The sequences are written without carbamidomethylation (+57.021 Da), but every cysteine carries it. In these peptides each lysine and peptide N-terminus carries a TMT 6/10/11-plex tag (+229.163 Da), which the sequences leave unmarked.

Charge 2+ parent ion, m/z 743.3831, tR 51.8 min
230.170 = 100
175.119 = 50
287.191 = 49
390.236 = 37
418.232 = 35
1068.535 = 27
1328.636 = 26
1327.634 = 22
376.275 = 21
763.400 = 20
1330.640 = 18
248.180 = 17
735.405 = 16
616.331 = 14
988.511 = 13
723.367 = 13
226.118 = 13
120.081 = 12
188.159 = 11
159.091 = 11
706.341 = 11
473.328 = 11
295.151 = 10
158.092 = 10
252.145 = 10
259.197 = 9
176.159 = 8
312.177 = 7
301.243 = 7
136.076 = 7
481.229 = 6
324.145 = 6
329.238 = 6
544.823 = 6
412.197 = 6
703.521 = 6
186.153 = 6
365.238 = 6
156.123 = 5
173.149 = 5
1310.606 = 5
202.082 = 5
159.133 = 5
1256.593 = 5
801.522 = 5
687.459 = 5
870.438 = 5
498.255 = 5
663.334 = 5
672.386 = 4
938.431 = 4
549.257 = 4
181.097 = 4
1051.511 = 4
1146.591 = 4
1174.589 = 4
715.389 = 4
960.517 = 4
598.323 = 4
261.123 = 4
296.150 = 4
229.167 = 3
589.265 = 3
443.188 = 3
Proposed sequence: GMPTFPQWHR
How sure: confident
Competing matches: n/a
Molecular formula: C66[13C]4H101N18[15N]O15S
Monoisotopic mass: 1484.7550 Da
Mass error: -2.2 ppm
Explained intensity: 66%
Peptide ends: one end was not made by the enzyme
Interpreted peaks: 120.08 is immonium F, 158.09 is y1-NH3, 159.09 is immonium W, 175.12 is y1, 226.12 is internal-PQ, 230.17 is tag ion, 259.20 is a1, 287.19 is b1, 295.15 is y2-NH3, 296.15 is internal-WH-CO, 312.18 is y2, 324.15 is internal-WH, 390.24 is a2, 412.20 is internal-PQW, 418.23 is b2, 481.23 is y3-NH3, 498.26 is y3, 549.26 is internal-PQWH, 598.32 is b4-H2O, 616.33 is b4, 706.34 is y5-NH3, 723.37 is y5, 735.41 is a5, 763.40 is b5, 870.44 is y6, 960.52 is a7, 988.51 is b7, 1051.51 is y8-NH3, 1068.54 is y8, 1146.59 is a8, 1174.59 is b8

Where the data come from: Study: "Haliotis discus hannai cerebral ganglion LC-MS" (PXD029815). Derived from Haliotis discus hannai. Sample details: run type: fraction series; material: cerebral ganglion; time of day: 00:00 (group D) and 12:00 (group L) mixed in TMT set. Cleavage enzyme: trypsin. Setup: LTQ FT, HCD.